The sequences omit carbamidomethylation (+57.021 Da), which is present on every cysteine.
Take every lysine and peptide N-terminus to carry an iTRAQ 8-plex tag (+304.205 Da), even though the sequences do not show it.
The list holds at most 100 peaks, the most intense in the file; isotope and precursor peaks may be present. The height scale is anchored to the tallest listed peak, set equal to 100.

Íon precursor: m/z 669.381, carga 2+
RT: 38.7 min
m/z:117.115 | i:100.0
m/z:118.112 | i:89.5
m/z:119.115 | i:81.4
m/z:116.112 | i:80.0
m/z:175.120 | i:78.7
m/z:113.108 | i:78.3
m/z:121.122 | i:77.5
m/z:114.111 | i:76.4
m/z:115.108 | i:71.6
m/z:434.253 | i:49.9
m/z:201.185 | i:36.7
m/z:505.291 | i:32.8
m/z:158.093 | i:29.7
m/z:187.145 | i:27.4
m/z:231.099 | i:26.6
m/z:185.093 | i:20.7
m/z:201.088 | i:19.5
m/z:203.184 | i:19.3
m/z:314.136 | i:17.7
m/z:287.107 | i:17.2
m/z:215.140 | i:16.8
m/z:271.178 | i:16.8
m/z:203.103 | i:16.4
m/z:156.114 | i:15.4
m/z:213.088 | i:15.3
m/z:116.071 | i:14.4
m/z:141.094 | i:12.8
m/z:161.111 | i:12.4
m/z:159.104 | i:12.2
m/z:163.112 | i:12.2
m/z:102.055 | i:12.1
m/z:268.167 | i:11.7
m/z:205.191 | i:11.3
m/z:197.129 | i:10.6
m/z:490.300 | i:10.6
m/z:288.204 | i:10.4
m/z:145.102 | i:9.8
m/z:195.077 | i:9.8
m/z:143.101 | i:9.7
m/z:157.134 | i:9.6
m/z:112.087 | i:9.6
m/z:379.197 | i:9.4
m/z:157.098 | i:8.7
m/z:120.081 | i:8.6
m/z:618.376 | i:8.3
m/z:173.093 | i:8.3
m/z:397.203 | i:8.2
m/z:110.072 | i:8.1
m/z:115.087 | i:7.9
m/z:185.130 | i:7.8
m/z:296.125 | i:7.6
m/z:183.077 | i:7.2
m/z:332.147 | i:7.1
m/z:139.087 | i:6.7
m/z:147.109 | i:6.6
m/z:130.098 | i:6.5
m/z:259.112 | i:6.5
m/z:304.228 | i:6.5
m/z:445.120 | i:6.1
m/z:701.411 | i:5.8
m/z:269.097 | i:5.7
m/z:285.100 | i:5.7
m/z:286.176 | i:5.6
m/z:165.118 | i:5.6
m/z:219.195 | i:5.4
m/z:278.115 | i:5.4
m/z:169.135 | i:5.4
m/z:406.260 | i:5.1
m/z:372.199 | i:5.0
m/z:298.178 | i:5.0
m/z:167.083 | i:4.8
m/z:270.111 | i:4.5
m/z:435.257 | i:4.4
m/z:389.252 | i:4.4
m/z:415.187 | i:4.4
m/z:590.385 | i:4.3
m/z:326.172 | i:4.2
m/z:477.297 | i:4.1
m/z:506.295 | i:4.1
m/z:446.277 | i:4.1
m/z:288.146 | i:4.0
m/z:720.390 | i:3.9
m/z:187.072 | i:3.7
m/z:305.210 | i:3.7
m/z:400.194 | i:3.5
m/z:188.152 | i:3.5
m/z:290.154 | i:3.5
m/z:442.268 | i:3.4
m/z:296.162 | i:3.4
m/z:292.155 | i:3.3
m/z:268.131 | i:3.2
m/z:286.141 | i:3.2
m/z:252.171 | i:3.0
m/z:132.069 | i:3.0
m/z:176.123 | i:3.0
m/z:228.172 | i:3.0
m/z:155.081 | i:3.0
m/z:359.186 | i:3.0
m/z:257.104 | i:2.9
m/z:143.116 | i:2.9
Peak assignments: y1 (175.120), y2 (288.204), y3 (389.252), y4 (490.300), y6 (720.390), b1 (434.253), b2 (505.291), b3 (618.376), y1-NH3 (158.093), y2-NH3 (271.178), b4-H2O (701.411), a1 (406.260), a2 (477.297), a3 (590.385), int(ALT-H2O) (268.167), int(ALT) (286.176), int(TET-H2O) (314.136), int(TET) (332.147), imm E (102.055), imm R-NH3 (112.087), intact tag (305.210), reporter ion (113.108), reporter ion (114.111), reporter ion (115.108), reporter ion (116.112), reporter ion (117.115), reporter ion (118.112), reporter ion (119.115), reporter ion (121.122), y1 13C (176.123), b1 13C (435.257), b2 13C (506.295)
Candidate peptides: {"EALTETTLR": "99%"}
PTMs: only the fixed ones
Monoisotopic mass: 1336.7505 Da
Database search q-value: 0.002
Measured neutral mass: 1336.747 Da
Order not fixed by the main ion series: T4-E5

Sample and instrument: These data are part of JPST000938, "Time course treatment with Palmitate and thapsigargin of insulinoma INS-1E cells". The sample was taken from Rattus rattus. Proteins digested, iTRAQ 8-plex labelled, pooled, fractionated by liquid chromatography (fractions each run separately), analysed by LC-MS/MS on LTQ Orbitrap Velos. Conditions of this sample: material: INS-1E insulinoma cells; strain: INS-1E. Digestion of the proteins employed trypsin. Note that the data were acquired on LTQ Orbitrap Velos with HCD fragmentation.